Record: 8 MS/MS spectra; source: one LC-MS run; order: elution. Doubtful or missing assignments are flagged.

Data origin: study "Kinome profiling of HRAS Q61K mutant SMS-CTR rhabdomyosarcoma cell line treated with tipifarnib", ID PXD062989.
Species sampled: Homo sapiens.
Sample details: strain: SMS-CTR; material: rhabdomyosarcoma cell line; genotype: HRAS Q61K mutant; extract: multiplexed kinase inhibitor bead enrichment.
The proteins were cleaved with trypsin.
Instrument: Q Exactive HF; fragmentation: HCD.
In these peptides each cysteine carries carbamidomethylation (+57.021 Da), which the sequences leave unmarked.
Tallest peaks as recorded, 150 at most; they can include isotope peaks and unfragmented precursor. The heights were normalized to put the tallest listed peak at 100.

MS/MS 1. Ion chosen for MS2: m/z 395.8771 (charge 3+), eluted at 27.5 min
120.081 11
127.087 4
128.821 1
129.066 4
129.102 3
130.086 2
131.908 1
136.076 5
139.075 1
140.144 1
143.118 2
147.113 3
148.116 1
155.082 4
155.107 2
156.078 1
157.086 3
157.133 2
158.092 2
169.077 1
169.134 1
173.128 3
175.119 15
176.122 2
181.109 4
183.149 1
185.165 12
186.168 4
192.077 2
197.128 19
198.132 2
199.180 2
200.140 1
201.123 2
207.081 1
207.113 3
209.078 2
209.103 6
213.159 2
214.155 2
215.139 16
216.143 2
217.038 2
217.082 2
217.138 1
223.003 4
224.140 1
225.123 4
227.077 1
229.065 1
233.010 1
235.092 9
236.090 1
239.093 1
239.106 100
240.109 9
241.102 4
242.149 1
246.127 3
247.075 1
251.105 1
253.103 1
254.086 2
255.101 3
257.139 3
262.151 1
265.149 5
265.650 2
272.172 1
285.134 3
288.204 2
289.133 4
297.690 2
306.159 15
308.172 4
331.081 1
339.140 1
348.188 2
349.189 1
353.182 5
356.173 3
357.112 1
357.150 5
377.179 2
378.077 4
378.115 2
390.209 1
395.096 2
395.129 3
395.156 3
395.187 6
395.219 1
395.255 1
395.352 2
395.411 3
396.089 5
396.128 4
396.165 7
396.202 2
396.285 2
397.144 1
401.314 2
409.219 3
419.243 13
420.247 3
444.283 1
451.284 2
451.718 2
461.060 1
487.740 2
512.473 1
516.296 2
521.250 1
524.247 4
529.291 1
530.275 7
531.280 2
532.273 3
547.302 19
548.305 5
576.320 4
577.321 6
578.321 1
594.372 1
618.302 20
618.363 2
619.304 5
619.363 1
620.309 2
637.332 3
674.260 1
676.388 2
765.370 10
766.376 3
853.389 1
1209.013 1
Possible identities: {"IVAHFPMQSR": "98%"}
Modified residues: none
Share of listed intensity explained: 16%
Measured neutral mass: 1184.609 Da
Order not shown by the fragments: I1-V2
Assignments: 120.081 is immonium F, 158.092 is y1-NH3+, 175.119 is y1+, 176.122 is y1+ M+1, 185.165 is a2+, 186.168 is a2+ M+1, 213.159 is b2+, 262.151 is y2+, 390.209 is y3+, 451.718 is y7++, 521.250 is y4+, 618.302 is y5+, 619.304 is y5+ M+1, 620.309 is y5+ M+2, 765.370 is y6+, 766.376 is y6+ M+1

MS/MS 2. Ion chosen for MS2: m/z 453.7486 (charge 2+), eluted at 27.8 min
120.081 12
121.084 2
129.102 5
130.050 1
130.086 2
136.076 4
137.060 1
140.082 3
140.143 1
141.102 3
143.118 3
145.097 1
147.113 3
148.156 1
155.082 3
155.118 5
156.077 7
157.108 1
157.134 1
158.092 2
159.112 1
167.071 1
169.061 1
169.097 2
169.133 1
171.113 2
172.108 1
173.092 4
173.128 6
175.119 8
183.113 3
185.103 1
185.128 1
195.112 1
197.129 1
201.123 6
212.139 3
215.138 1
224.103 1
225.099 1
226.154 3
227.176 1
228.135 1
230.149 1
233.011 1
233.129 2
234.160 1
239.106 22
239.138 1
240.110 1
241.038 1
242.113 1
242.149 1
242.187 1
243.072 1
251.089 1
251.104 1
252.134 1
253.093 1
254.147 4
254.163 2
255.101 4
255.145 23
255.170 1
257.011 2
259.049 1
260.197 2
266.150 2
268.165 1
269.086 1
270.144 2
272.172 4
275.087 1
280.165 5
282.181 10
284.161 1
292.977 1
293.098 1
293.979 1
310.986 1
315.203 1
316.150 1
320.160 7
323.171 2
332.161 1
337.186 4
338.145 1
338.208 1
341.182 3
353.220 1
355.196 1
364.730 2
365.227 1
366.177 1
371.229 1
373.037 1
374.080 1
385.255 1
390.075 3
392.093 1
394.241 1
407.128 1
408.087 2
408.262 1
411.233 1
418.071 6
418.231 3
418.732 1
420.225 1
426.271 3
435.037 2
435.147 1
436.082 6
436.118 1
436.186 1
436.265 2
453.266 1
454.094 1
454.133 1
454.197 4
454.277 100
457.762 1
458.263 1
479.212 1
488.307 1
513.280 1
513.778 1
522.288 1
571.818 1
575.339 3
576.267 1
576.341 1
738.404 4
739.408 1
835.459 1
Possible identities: {"APYSVEIK": "90%"}
Modified residues: none
Share of listed intensity explained: 10%
Measured neutral mass: 905.483 Da
Order not shown by the fragments: V5-E6
Assignments: 129.102 is y1-H2O+, 130.086 is y1-NH3+, 136.076 is immonium Y, 141.102 is a2+, 147.113 is y1+, 169.097 is b2+, 242.187 is y2-H2O+, 260.197 is y2+, 332.161 is b3+, 371.229 is y3-H2O+, 418.231 is y7++, 418.732 is y7++ M+1, 488.307 is y4+, 575.339 is y5+, 576.341 is y5+ M+1, 738.404 is y6+, 739.408 is y6+ M+1, 835.459 is y7+

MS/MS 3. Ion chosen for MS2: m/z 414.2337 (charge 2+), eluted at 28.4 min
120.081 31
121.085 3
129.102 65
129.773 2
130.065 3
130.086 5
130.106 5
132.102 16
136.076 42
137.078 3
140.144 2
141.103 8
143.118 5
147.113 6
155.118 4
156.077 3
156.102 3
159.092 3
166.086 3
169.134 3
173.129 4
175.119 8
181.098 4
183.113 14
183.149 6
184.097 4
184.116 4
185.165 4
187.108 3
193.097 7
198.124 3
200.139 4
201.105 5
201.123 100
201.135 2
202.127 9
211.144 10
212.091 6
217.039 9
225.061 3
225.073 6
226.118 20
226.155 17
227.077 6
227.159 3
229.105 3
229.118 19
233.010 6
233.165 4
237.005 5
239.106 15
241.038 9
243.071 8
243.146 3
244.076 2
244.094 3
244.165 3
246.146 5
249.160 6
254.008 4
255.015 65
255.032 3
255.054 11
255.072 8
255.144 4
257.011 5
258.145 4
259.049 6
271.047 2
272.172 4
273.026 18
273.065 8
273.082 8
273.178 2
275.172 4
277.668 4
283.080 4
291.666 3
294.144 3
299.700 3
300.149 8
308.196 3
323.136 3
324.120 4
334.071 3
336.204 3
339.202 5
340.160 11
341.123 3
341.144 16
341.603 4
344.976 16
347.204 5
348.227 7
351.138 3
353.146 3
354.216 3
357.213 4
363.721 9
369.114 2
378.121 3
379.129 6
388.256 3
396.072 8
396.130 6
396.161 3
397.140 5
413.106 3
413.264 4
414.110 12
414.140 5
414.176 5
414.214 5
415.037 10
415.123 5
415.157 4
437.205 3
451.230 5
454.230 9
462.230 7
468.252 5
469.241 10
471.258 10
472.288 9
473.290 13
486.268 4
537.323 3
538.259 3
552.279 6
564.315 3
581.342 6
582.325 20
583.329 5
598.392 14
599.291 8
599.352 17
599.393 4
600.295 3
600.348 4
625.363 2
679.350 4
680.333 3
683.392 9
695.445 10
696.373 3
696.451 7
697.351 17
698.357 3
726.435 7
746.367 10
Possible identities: {"DLKPQNL": "10%", "DLKPQNI": "10%", "DIKPQNL": "10%", "another sequence or form": "70%"}
Leucine and isoleucine cannot be told apart here.
Measured neutral mass: 826.453 Da
Assignments (first sequence): 132.102 is y1+, 201.123 is a2+, 202.127 is a2+ M+1, 229.118 is b2+, 246.146 is y2+, 291.666 is b5++, 339.202 is b3-H2O+, 340.160 is int PQN, 354.216 is int KPQ, 357.213 is b3+, 454.230 is y4-NH3+, 471.258 is y4+, 564.315 is b5-H2O+, 582.325 is b5+, 583.329 is b5+ M+1, 599.352 is y5+, 696.373 is b6+

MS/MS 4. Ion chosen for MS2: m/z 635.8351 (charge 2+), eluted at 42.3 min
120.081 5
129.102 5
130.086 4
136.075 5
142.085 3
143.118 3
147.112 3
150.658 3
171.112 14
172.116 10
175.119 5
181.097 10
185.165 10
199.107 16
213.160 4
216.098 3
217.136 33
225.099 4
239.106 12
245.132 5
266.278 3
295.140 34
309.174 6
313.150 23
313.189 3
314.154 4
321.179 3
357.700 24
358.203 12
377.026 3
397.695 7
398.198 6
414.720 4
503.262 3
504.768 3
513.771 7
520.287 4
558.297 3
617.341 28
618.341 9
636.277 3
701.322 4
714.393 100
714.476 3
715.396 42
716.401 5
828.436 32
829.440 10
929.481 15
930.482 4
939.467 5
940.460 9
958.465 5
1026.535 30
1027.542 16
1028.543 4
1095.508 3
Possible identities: {"MIPTNPPPTFR": "99%"}
Modified residues: none
Share of listed intensity explained: 81%
Measured neutral mass: 1269.656 Da
Order not shown by the fragments: M1-I2, P8-F10
Assignments: 120.081 is immonium F, 171.112 is int PT-CO, 175.119 is y1+, 181.097 is int PT-H2O, 199.107 is int PT, 216.098 is int TN, 217.136 is a2+, 245.132 is b2+, 295.140 is int PTN-H2O, 309.174 is y5++, 313.150 is int PTN, 314.154 is int PTN M+1, 357.700 is y6++, 358.203 is y6++ M+1, 414.720 is y7++, 503.262 is y4-NH3+, 504.768 is y9-H2O++, 513.771 is y9++, 520.287 is y4+, 617.341 is y5+, 618.341 is y5+ M+1, 714.393 is y6+, 715.396 is y6+ M+1, 716.401 is y6+ M+2, 828.436 is y7+, 829.440 is y7+ M+1, 929.481 is y8+, 930.482 is y8+ M+1, 1026.535 is y9+, 1027.542 is y9+ M+1, 1028.543 is y9+ M+2

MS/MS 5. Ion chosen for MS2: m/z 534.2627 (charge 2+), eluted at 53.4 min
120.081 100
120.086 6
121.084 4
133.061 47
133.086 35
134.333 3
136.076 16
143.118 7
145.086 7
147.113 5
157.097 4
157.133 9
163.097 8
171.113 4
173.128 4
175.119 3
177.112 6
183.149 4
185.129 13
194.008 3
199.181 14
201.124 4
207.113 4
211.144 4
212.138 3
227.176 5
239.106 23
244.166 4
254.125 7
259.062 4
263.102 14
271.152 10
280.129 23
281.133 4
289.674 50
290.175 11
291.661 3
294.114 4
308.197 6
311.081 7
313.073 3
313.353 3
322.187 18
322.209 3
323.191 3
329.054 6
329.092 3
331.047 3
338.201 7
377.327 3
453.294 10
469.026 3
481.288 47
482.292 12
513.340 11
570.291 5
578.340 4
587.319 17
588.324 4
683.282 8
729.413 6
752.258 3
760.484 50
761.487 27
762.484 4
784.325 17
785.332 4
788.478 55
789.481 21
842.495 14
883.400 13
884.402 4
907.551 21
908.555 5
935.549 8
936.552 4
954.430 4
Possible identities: {"LAVTMDDFR": "85%", "another sequence or form": "15%"}
Modified residues: none
Share of listed intensity explained: 22%
Measured neutral mass: 1066.511 Da
Order not shown by the fragments: M5-D7
Assignments: 120.081 is immonium F, 121.084 is immonium F M+1, 157.133 is a2+, 175.119 is y1+, 185.129 is b2+, 322.187 is y2+, 323.191 is y2+ M+1, 683.282 is y5+, 784.325 is y6+, 785.332 is y6+ M+1, 883.400 is y7+, 884.402 is y7+ M+1, 954.430 is y8+

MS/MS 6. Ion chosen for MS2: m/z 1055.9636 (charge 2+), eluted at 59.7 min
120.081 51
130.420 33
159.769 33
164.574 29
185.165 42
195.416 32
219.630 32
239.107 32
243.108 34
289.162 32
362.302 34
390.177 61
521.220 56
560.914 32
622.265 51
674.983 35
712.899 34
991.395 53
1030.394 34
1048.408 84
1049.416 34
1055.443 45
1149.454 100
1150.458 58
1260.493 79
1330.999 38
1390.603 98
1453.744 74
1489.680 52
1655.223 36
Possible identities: {"MTFNQVIQTGPDEEGSDDK": "90%"}
Modified residues: none
Share of listed intensity explained: 59%
Measured neutral mass: 2109.913 Da
Order not shown by the fragments: M1-Q5, I7-Q8, P11-E14, G15-K19
Assignments: 120.081 is immonium F, 243.108 is int NQ, 390.177 is int FNQ, 521.220 is y5+, 622.265 is b5+, 991.395 is y9+, 1030.394 is y10-H2O+, 1048.408 is y10+, 1049.416 is y10+ M+1, 1149.454 is y11+, 1150.458 is y11+ M+1, 1260.493 is y12-NH3+, 1390.603 is y13+, 1489.680 is y14+

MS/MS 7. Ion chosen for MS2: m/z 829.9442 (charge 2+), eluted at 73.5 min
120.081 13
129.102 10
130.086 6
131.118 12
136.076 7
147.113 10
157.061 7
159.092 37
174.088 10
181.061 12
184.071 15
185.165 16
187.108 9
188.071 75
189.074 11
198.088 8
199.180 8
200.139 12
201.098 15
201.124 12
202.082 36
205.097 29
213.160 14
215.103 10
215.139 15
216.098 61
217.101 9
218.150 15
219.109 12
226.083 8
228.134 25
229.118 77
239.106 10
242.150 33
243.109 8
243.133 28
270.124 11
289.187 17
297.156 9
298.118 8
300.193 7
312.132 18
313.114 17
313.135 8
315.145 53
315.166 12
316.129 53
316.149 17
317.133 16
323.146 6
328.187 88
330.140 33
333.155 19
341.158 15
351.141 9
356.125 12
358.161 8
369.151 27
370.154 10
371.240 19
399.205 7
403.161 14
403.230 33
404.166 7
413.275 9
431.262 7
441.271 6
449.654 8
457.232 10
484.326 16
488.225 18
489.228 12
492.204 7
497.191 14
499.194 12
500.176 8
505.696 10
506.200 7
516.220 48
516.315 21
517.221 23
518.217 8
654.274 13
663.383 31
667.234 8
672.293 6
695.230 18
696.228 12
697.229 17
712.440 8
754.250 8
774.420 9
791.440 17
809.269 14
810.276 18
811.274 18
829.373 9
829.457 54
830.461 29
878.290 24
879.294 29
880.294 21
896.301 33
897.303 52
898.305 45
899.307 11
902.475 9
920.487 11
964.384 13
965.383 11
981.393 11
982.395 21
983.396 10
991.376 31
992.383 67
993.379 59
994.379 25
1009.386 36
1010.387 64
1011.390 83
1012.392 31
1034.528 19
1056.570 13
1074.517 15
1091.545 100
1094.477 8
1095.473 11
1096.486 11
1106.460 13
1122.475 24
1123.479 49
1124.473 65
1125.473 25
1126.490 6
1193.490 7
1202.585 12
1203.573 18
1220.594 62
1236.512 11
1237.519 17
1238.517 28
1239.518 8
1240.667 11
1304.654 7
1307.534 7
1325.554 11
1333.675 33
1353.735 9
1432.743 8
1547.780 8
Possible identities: {"LQITM[+15.9949]SEQLDLPVR": "35%", "another sequence or form": "65%"}
Measured neutral mass: 1657.874 Da
Assignments: 242.150 is b2+, 371.240 is y3+, 484.326 is y4+, 712.440 is y6+, 1056.570 is y9+, 1304.654 is y11+, 1353.735 is y12-CH4SO+

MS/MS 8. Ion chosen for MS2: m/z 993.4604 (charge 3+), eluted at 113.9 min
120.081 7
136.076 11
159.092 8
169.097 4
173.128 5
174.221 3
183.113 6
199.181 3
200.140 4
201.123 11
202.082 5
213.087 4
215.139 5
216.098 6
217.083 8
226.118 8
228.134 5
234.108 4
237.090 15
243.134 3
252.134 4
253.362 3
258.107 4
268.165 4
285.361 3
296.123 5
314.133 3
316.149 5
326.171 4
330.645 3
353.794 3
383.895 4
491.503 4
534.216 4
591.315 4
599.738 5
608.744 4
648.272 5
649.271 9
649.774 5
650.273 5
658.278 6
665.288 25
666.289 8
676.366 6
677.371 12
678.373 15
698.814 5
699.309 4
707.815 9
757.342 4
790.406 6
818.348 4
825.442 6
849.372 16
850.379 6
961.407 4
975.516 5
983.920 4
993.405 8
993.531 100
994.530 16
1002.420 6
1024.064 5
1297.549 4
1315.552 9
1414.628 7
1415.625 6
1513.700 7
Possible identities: {"VMDMLHSMGPDTVVITSSDLPSPQGSNY": "90%"}
Modified residues: none
Share of listed intensity explained: 33%
Measured neutral mass: 2977.359 Da
Order not shown by the fragments: V1-G9, P10-T12, I15-L20, P21-S22, P23-S26, N27-Y28
Assignments: 136.076 is immonium Y, 296.123 is y2+, 314.133 is int PDT, 316.149 is int DTV, 326.171 is int DLP, 648.272 is y6-NH3+, 649.271 is b12-H2O++, 649.774 is b12-H2O++ M+1, 650.273 is b12-H2O++ M+2, 658.278 is b12++, 665.288 is y6+, 666.289 is y6+ M+1, 698.814 is b13-H2O++, 699.309 is b13-H2O++ M+1, 707.815 is b13++, 757.342 is b14++, 849.372 is y8+, 850.379 is y8+ M+1, 1002.420 is b9+, 1297.549 is b12-H2O+, 1315.552 is b12+, 1414.628 is b13+, 1415.625 is b13+ M+1, 1513.700 is b14+